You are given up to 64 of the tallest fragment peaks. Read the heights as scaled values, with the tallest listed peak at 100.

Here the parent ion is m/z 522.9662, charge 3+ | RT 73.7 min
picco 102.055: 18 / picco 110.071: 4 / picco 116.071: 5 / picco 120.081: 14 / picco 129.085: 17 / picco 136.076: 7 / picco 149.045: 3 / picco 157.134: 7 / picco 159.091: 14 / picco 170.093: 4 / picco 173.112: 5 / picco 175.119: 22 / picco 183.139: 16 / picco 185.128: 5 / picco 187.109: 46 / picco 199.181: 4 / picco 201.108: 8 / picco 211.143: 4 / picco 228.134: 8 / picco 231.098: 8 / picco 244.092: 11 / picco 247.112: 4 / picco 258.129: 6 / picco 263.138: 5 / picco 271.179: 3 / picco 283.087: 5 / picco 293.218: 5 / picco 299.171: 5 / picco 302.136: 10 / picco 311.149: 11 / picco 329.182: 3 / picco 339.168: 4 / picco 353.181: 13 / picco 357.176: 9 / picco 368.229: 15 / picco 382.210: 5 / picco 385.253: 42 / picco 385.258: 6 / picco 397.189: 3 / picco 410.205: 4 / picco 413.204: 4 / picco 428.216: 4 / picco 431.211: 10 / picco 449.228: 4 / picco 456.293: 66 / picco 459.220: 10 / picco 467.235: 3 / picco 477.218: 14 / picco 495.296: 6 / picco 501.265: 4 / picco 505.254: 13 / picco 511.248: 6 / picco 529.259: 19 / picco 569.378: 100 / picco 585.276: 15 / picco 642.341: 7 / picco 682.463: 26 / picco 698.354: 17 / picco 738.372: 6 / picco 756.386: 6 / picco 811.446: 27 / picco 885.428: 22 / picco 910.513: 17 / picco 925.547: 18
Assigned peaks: 175.119 -> y(1)+ +R, 385.258 -> y(3)+ +PI, 456.293 -> y(4)+ +A, 569.378 -> y(5)+ +L, 682.463 -> y(6)+ +L, 925.547 -> y(8)+ +NE, 228.134 -> b(3)+ +AGV, 329.182 -> b(4)+ +T, 529.259 -> b(6)+ +EA, 642.341 -> b(7)+ +I, 756.386 -> b(8)+ +N, 885.428 -> b(9)+ +E, 271.179 -> y(2)-NH3+, 368.229 -> y(3)-NH3+, 511.248 -> b(6)-H2O+, 738.372 -> b(8)-H2O+, 501.265 -> a(6)+, 157.134 -> int(AI-CO), 185.128 -> int(AI), 211.143 -> int(PI), 231.098 -> int(TE), 244.092 -> int(NE), 299.171 -> int(AIN), 302.136 -> int(TEA), 339.168 -> int(INE-H2O), 357.176 -> int(INE), 428.216 -> int(EAIN), 102.055 -> imm E
Putative IDs:
1) AGVTEAINELLAPIR (0.99)
Calculated mass: 1565.8777 Da
Cleavages seen: 10 of 14
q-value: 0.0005
Measured neutral mass: 1565.877 Da

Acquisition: The digestion used trypsin.